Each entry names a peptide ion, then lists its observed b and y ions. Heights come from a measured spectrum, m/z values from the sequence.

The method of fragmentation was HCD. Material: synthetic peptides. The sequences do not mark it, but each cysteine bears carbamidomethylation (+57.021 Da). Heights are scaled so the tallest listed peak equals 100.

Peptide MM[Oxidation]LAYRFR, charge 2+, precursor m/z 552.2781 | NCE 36
175.119 [100] = y1
279.083 [46] = b2
322.187 [33] = y2
356.698 [6] = y5++
392.167 [16] = b3
413.240 [57] = y6++
486.758 [7] = y7++
641.352 [19] = y4
712.389 [49] = y5
825.473 [46] = y6

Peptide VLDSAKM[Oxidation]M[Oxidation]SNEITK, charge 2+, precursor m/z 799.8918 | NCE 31
147.113 [34] = y1
213.160 [41] = b2
248.160 [100] = y2
328.187 [25] = b3
361.245 [27] = y3
415.219 [9] = b4
486.256 [11] = b5
490.287 [6] = y4
498.230 [6] = b9++
557.268 [10] = y9++
619.773 [49] = b11++
636.302 [50] = y11++
691.362 [23] = y6
693.816 [54] = y12++
750.358 [25] = y13++
985.433 [26] = y8
1113.528 [20] = y9
1238.539 [24] = b11
1386.624 [9] = y12

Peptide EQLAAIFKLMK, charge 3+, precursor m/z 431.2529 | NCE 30
147.113 [25] = y1
258.108 [9] = b2
278.153 [16] = y2
333.704 [11] = y5++
390.246 [36] = y6++
391.237 [28] = y3
425.765 [51] = y7++
461.283 [59] = y8++
513.267 [3] = b5
517.825 [18] = y9++
519.332 [30] = y4
666.401 [100] = y5
779.485 [42] = y6
850.522 [42] = y7
921.559 [17] = y8

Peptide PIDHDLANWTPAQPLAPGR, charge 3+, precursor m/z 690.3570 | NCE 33
175.119 [10] = y1
211.144 [13] = b2
257.161 [2] = y5++
305.687 [10] = y6++
326.171 [6] = b3
329.193 [19] = y3
346.174 [2] = b6++
400.230 [11] = y4
438.714 [9] = b8++
453.761 [16] = y9++
463.230 [2] = b4
513.314 [9] = y5
531.754 [7] = b9++
578.257 [9] = b5
582.278 [4] = b10++
610.367 [100] = y6
691.341 [43] = b6
738.426 [12] = y7
762.378 [16] = b7
809.463 [12] = y8
876.421 [33] = b8
906.516 [87] = y9
1007.563 [6] = y10
1062.500 [8] = b9
1163.548 [9] = b10

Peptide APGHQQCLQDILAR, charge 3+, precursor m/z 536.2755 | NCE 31
169.097 [3] = b2
175.119 [66] = y1
226.119 [32] = b3
246.122 [6] = b5++
246.156 [16] = y2
310.151 [9] = b6++
359.240 [41] = y3
390.166 [25] = b7++
446.708 [9] = b8++
472.324 [49] = y4
491.236 [4] = b5
510.738 [3] = b9++
568.251 [11] = b10++
587.351 [100] = y5
619.295 [16] = b6
715.410 [76] = y6
719.865 [9] = y12++
779.325 [22] = b7
828.494 [14] = y7
892.409 [14] = b8
988.524 [6] = y8
1116.583 [3] = y9
1135.495 [5] = b10

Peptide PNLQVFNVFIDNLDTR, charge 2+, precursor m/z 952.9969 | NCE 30
175.119 [7] = y1
212.103 [82] = b2
276.167 [61] = y2
325.187 [58] = b3
391.194 [8] = y3
453.246 [70] = b4
504.278 [4] = y4
552.314 [46] = b5
618.321 [35] = y5
677.344 [1] = y11++
699.382 [12] = b6
733.348 [31] = y6
813.425 [10] = b7
846.432 [25] = y7
847.449 [6] = y14++
912.494 [16] = b8
993.500 [84] = y8
1059.562 [4] = b9
1092.568 [33] = y9
1206.611 [50] = y10
1353.680 [100] = y11
1452.748 [49] = y12
1580.807 [21] = y13
1629.827 [2] = b14
1693.891 [9] = y14